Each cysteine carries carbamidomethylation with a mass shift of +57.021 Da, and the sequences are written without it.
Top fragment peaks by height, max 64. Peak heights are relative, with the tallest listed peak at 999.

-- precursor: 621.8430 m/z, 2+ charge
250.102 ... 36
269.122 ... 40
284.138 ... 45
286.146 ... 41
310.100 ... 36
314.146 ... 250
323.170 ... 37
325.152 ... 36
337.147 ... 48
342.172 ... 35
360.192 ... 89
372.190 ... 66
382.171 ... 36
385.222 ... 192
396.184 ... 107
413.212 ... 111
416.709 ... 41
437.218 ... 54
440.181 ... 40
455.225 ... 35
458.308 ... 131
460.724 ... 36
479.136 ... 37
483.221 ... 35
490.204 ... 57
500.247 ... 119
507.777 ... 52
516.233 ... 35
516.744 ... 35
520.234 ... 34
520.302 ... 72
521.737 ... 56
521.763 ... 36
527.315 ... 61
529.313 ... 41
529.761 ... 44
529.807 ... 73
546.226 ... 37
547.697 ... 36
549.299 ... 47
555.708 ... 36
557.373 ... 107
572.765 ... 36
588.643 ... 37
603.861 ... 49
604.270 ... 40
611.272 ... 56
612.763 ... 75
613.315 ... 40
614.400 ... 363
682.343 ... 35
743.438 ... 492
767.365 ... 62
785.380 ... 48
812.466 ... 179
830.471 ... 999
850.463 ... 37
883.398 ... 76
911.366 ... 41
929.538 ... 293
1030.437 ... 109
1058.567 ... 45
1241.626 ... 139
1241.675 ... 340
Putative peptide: AGGQVSEGVVLAR (prob. 99%)
Modifications: none; Formula: C52H91N17O18; Explained intensity: 58%; Bonds covered: 7 of 12; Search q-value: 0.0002; Protein: Methylcrotonyl-CoA carboxylase biotin-containing subunit (CCNA_02250, A0A0H3C9X8); Location: 636-648; Precursor neutral mass: 1241.671 Da; Cleavage: one end was not made by the enzyme; Order not fixed by the main ion series: A1-G3, V10-R13
Peak identities: b4 314.15; int. GQVS 372.19; b5-17 396.18; b5 413.21; y4 458.31; b6-17 483.22; b6 500.25; y10-18^2 520.30; y10^2 529.31; y11-17^2 549.30; y5 557.37; b7-18 611.27; y6 614.40; y7 743.44; b9-18 767.37; b9 785.38; y8-18 812.47; y8 830.47; y9 929.54

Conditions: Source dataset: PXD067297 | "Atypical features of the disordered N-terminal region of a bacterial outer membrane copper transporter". The sample was obtained from Caulobacter vibrioides NA1000. The peptides result from digestion with trypsin. For these measurements the instrument was timsTOF Pro.